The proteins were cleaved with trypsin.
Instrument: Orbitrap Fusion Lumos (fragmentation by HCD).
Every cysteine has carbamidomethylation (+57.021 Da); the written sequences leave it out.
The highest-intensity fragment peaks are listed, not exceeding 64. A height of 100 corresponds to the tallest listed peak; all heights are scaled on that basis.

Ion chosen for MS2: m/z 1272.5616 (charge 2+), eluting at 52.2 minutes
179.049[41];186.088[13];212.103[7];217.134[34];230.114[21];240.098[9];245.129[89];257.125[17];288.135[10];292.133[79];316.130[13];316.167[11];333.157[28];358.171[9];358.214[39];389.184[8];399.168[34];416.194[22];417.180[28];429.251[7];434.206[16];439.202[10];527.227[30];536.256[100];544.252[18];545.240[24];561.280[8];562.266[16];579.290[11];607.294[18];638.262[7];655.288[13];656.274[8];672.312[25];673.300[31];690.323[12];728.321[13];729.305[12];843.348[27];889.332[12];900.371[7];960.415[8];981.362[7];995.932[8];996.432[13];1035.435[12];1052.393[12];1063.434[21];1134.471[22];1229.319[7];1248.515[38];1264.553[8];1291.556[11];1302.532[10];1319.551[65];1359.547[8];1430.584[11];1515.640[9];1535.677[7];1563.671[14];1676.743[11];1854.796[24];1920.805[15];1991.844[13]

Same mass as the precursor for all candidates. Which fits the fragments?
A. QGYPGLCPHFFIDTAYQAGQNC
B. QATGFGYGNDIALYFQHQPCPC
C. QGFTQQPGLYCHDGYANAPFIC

C. Matches (b and y ions) = 2 for A, 3 for B and 12 for C.

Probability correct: 0.99
Labelled peaks: y4 = 536.256; int. PF = 245.129; y2 = 292.133; y1 = 179.049; int. PFI = 358.214; int. PF-28 = 217.134; b6-17 = 673.300; b3 = 333.157; b4-17 = 417.180; b6-18 = 672.312; y16 = 1854.796; b5-17 = 545.240; b4-18 = 416.194; int. TQ = 230.114; b5-18 = 544.252; y5 = 607.294; int. QQ = 257.125; b5 = 562.266; b4 = 434.206; b17-17 = 1920.805; b3-17 = 316.130; b2 = 186.088; b18-17 = 1991.844; int. PGLYCH = 728.321; b18-17^2 = 996.432; b6 = 690.323; int. APF = 316.167; y3 = 439.202; int. TQQ = 358.171; b13-17 = 1515.640; b18-18^2 = 995.932; y11 = 1264.553; b17-18^2 = 960.415; int. TQ-18 = 212.103; int. APFI = 429.251